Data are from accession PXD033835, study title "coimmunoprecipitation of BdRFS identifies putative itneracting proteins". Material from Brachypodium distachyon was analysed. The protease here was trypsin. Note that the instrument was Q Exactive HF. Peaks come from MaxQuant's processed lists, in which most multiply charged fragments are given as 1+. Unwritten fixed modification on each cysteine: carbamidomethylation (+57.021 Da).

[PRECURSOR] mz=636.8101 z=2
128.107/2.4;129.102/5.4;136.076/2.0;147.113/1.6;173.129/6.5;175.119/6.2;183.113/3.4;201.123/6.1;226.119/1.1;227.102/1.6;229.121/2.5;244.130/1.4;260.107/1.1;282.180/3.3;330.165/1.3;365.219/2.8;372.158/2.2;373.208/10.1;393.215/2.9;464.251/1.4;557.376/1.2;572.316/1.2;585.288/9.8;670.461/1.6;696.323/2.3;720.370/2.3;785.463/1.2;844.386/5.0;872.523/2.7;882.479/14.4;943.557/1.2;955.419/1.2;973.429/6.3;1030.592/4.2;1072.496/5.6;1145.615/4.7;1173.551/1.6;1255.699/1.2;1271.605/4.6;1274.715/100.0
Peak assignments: 147.113: y1 | 373.208: y3 | 585.288: y5 | 844.386: y7 | 973.429: y8 | 1072.496: y9 | 1173.551: y10 | 201.123: b2 | 129.102: y1-H2O | 696.323: y6-NH3 | 955.419: y8-H2O | 183.113: b2-H2O | 282.180: b3-H2O | 173.129: a2 | 330.165: internal TVE
Sequence: VTVEMQPDPEK
P(correct): 99%
Formula: C54H89N13O20S | Mass error: -0.9 ppm | Cleavages seen: 7 of 10 | Protein match: Peptidase M16C associated domain-containing protein (LOC100836872, I1IEX5) | Residues: 565-575 | Species: Brachypodium distachyon | Observed mass: 1271.606 Da | Order not shown by the fragments: M5-Q6, P7-D8, P9-E10